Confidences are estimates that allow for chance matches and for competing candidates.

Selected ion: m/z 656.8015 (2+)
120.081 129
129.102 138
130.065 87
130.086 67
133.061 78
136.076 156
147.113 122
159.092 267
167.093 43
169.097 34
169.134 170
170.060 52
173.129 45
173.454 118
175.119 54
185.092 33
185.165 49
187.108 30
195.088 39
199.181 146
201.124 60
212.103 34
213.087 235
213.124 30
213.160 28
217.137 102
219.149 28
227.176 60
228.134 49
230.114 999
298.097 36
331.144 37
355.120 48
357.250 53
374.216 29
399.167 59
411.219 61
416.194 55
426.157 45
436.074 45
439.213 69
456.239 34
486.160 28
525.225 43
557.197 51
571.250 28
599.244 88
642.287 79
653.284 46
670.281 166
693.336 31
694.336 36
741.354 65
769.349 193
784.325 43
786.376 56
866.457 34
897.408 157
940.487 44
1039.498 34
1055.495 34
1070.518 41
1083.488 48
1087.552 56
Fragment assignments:
- y1, 133.061
- y2, 230.114
- y3, 416.194
- b4, 439.213
- b5, 599.244
- b6, 670.281
- b7, 769.349
- b8, 897.408
- b9, 1083.488
- y2-H2O, 212.103
- y2-NH3, 213.087
- y3-NH3, 399.167
- a2, 217.137
- a4, 411.219
- a5, 571.250
- a6, 642.287
- a7, 741.354
- a9, 1055.495
- internal GH-CO, 167.093
- internal GH, 195.088
- internal VQ, 228.134
- internal HC(cam), 298.097
- internal C(cam)AV, 331.144
- internal GHC(cam), 355.120
- internal GHC(cam)A, 426.157
- internal MGHC(cam), 486.160
- imm(W), 159.092
First choice: LMGHC(cam)AVQWPN
Probability correct: 99%
Modified residues: carbamidomethylation on C5
Chemical formula: C57H85N17O15S2
Monoisotopic mass: 1311.5852 Da
Bond coverage: 7 of 10
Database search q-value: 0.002
From protein: Glutaconate CoA-transferase subunit B (gctB, D5RC24)
Location: 75-85
Organism: Fusobacterium nucleatum
Neutral mass: 1311.588 Da
Termini: one end was not made by the enzyme

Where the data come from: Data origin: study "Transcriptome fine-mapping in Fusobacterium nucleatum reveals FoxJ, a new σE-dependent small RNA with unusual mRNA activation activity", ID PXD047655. Taxon: Fusobacterium nucleatum subsp. nucleatum ATCC 23726. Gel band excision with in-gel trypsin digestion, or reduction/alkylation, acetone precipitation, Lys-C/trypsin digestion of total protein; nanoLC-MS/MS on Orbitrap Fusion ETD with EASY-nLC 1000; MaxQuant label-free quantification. Proteolysis: trypsin. For these measurements the instrument was Orbitrap Fusion and fragmentation was done by HCD.